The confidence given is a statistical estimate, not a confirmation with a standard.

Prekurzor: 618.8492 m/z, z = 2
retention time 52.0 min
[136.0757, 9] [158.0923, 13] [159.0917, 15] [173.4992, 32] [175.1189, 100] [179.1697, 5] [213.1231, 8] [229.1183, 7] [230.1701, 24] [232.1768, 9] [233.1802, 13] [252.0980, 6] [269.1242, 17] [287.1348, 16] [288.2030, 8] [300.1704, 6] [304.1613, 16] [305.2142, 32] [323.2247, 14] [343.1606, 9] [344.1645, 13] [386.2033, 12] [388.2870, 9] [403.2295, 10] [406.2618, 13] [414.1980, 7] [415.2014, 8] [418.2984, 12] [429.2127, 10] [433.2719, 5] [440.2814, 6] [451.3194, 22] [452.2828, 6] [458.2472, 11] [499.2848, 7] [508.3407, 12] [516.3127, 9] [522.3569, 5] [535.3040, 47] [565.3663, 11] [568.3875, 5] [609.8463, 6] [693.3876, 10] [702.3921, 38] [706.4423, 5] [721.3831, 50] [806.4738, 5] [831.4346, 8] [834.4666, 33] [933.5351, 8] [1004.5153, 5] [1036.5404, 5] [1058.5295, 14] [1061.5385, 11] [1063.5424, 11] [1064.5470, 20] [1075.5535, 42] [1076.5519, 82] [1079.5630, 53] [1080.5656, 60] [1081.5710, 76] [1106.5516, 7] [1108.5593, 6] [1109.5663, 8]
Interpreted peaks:
158.0923,y1-NH3
159.0917,immonium W
175.1189,y1
287.1348,y2-NH3
304.1613,y2
305.2142,tag ion
386.2033,y3-NH3
403.2295,y3
406.2618,b1
429.2127,EWL internal
499.2848,y4-NH3
516.3127,y4
535.3040,b2
609.8463,parent-H2O^2
693.3876,a3
702.3921,y5
721.3831,b3
806.4738,a4
831.4346,y6
834.4666,b4
933.5351,b5
Rank 1: (+304.21)-TEWLVER
Probability correct: 0.99
Molecular formula: C50[13C]7H90N12[15N]2O16; Calculated mass: 1235.6835 Da; Precursor mass error: +0.3 ppm; Bonds covered: 6 of 6; Taxon: Rattus norvegicus; Residues the ladder does not order: none

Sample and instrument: Species of origin: Rattus norvegicus. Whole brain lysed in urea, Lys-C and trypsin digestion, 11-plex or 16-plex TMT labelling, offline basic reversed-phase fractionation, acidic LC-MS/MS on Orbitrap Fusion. Experimental condition: material: whole brain. The proteins were cleaved with trypsin. The mass spectrometer used was Orbitrap Fusion, with HCD as the fragmentation method.